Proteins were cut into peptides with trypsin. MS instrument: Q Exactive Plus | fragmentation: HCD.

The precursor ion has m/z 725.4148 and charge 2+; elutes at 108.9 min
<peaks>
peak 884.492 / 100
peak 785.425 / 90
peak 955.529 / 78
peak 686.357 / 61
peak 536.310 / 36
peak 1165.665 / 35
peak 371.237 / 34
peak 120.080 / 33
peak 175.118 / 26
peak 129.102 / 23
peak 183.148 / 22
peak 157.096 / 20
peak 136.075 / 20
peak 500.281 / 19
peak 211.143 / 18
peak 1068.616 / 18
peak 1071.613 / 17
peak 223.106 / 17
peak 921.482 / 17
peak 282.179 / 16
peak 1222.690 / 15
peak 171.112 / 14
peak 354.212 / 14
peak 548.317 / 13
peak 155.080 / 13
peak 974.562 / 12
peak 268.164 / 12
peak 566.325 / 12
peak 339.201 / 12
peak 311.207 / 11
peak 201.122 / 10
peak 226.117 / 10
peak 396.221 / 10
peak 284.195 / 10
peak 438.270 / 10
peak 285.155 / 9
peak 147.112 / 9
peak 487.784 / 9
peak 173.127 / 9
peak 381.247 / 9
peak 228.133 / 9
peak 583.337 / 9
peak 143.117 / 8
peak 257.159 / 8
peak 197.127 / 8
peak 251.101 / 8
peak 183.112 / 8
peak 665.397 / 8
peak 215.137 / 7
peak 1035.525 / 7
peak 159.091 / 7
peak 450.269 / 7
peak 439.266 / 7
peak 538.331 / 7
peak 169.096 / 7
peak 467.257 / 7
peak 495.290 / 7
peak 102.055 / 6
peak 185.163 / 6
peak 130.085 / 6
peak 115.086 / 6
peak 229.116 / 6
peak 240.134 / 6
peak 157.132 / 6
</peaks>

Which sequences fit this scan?
VGAGPLAVVWEPVR - 99%

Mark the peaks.
102.055: immonium E; 129.102: a2; 143.117: int. AV-CO; 155.080: int. GP; 157.096: b2; 159.091: immonium W; 171.112: int. AV; 175.118: y1; 183.148: int. PL-CO; 197.127: int. PV; 211.143: int. PL; 226.117: int. AGP; 228.133: b3; 257.159: y2-NH3; 268.164: int. GPL; 282.179: int. PLA; 284.195: int. LAV; 285.155: b4; 339.201: int. AGPL; 354.212: y3-NH3; 371.237: y3; 381.247: int. PLAV; 495.290: b6; 500.281: y4; 538.331: a7; 548.317: b7-H2O; 566.325: b7; 583.337: y10 2+; 665.397: b8; 686.357: y5; 785.425: y6; 884.492: y7; 955.529: y8; 1068.616: y9; 1165.665: y10; 1222.690: y11

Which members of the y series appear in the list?
y1, y3, y4, y5, y6, y7, y8, y9, y10 and y11.

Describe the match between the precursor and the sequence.
Calc. m/z 725.4143, error +0.7 ppm.